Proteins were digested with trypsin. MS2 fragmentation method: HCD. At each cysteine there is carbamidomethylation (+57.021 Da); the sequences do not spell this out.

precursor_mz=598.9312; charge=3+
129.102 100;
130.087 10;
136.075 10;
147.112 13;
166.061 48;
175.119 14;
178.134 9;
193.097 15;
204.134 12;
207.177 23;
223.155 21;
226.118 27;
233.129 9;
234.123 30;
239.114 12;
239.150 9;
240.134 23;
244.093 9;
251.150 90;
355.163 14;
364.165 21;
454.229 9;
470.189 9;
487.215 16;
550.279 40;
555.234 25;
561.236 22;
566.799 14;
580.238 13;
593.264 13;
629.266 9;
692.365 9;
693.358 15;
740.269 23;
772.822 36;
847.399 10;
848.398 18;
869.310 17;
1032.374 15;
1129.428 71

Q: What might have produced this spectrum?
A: IHTGEKPYECSECGK (fairly high)

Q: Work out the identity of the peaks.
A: 129.102 (y1-H2O+), 130.087 (y1-NH3+), 136.075 (imm(Y)), 147.112 (y1+), 204.134 (y2+), 223.155 (a2+), 239.114 (int. HT), 251.150 (b2+), 364.165 (y3+), 561.236 (y14+++), 580.238 (y5+), 629.266 (y10++), 740.269 (y6+), 772.822 (y13++), 869.310 (y7+), 1032.374 (y8+), 1129.428 (y9+)